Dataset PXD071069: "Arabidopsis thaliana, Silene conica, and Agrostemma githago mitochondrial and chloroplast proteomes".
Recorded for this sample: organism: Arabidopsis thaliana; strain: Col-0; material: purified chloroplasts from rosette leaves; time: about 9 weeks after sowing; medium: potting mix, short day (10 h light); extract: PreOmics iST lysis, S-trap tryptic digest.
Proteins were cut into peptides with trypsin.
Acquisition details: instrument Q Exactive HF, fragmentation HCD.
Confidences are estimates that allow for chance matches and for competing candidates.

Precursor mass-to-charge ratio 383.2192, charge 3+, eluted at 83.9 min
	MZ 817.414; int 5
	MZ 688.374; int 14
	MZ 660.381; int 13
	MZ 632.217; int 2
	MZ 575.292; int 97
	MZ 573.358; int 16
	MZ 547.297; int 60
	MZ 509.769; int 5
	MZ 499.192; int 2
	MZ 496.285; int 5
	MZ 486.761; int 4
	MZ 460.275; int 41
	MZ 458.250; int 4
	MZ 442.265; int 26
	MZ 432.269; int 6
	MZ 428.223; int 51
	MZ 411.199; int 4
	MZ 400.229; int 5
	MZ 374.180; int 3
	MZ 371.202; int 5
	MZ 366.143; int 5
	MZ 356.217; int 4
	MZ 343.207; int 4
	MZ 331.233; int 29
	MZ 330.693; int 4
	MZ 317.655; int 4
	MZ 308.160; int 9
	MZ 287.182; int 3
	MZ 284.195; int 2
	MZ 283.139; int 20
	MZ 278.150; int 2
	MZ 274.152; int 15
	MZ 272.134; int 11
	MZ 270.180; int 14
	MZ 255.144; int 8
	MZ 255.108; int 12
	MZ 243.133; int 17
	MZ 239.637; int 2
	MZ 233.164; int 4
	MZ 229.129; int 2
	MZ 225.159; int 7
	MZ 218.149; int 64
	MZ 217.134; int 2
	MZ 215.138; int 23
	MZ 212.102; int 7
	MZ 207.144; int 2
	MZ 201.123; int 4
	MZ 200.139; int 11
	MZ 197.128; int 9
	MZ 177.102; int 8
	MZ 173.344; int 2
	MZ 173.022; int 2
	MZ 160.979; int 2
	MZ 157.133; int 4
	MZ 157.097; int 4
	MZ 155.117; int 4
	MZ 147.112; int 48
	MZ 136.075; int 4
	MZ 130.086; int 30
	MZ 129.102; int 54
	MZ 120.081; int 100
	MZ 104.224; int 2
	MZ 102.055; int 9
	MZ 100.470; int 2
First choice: DRVGFLEIAK
Confidence: firm, 99%
PTMs: none
Residues the ladder does not order: D1-R2
Peak annotations: 102.055 immonium E | 120.081 immonium F | 129.102 y1-H2O | 130.086 y1-NH3 | 147.112 y1 | 157.097 int. VG | 177.102 b3-H2O++ | 200.139 y2-H2O | 201.123 y2-NH3 | 215.138 int. LE-CO | 218.149 y2 | 243.133 int. LE | 255.108 b2-NH3 | 272.134 b2 | 287.182 y5++ | 331.233 y3 | 343.207 a3 | 356.217 int. LEI | 371.202 b3 | 400.229 a4 | 411.199 b4-NH3 | 428.223 b4 | 442.265 y4-H2O | 460.275 y4 | 547.297 a5 | 573.358 y5 | 575.292 b5 | 660.381 a6 | 688.374 b6 | 817.414 b7